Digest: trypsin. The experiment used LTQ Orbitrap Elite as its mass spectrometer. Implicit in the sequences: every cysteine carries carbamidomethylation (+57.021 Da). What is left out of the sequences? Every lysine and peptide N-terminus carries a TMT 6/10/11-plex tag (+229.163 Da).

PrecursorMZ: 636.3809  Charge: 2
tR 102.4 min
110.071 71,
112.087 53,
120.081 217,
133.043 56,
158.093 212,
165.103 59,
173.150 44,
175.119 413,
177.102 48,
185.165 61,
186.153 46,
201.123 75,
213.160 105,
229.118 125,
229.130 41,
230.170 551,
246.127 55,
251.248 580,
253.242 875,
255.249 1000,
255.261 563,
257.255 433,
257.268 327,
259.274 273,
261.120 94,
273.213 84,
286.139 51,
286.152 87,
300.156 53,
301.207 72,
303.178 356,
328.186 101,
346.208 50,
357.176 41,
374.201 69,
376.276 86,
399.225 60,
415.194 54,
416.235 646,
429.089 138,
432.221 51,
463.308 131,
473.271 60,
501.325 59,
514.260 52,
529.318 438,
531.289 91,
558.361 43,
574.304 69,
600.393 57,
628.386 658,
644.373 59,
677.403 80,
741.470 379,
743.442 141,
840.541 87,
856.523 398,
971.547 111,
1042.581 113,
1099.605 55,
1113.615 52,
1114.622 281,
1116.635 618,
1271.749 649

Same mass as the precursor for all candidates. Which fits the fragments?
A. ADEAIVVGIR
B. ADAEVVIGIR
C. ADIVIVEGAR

ADIVIVEGAR (C). For the b and y ions, the match counts are 5 for A, 5 for B and 14 for C.

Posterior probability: 0.99
Fragment annotation:
imm. R-NH3	112.087
y1-NH3	158.093
y1	175.119
y2-NH3	229.130
intact tag	230.170
a1	273.213
int. VEG	286.139
y3-NH3	286.152
b1	301.207
y3	303.178
int. DIV	328.186
int. VEGA	357.176
int. IVEG	399.225
y4-NH3	415.194
b2	416.235
y4	432.221
a3	501.325
y5-NH3	514.260
b3	529.318
y5	531.289
a4	600.393
b4	628.386
y6	644.373
b5	741.470
y7	743.442
b6	840.541
y8	856.523
y9	971.547
precursor	1271.749